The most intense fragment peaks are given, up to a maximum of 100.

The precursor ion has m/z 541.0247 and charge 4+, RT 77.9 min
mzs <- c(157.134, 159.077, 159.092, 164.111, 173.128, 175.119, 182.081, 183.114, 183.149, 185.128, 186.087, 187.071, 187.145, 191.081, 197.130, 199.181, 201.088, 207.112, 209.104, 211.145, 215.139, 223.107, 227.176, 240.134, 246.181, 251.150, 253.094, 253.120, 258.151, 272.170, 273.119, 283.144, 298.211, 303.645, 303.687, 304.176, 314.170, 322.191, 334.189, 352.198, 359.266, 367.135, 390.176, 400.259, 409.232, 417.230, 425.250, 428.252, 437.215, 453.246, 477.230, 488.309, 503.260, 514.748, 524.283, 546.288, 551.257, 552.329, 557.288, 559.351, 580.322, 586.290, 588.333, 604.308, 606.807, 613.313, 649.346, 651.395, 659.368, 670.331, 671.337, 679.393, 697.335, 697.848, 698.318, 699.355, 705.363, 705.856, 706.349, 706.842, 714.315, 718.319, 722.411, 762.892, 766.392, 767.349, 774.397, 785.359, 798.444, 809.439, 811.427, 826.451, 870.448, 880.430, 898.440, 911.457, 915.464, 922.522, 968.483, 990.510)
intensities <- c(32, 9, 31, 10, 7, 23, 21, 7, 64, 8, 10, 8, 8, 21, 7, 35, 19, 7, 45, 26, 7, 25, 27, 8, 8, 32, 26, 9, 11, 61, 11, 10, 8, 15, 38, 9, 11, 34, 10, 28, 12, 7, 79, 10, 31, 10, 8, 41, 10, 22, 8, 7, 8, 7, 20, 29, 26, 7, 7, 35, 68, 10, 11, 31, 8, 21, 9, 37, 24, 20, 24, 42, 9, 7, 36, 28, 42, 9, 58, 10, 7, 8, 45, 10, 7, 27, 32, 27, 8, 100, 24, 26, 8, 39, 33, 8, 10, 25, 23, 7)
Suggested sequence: ALHDNFSIKEGLMTTIHAY
Estimated probability: 99%
Formula: C97H149N25O29S; Precursor mass error: +1.1 ppm; Backbone bonds with an ion: 14 of 18; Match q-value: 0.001; Taxon: Streptococcus mutans; Precursor neutral mass: 2160.070 Da
Peaks accounted for:
182.081: y1
253.120: y2
390.176: y3
503.260: y4
604.308: y5
705.363: y6
185.128: b2
322.191: b3
437.215: b4
551.257: b5
698.318: b6
785.359: b7
898.440: b8
606.807: b11^2
990.510: b18^2
586.290: y5-H2O
911.457: y16-H2O^2
304.176: b3-H2O
767.349: b7-H2O
880.430: b8-H2O
157.134: a2
670.331: a6
870.448: a8
334.189: TIH-H2O internal
352.198: TIH internal
367.135: HDN internal
428.252: IKEG internal
453.246: TTIH internal

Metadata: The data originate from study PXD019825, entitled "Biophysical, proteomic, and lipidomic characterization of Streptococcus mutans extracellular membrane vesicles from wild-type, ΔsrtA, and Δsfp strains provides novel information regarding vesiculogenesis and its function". The sample under study is from Streptococcus mutans serotype C. The sample: material: cytoplasmic membrane; medium: Terleckyj defined medium; genotype: wild type. The proteins had been digested by trypsin. Note that the instrument was Q Exactive HF.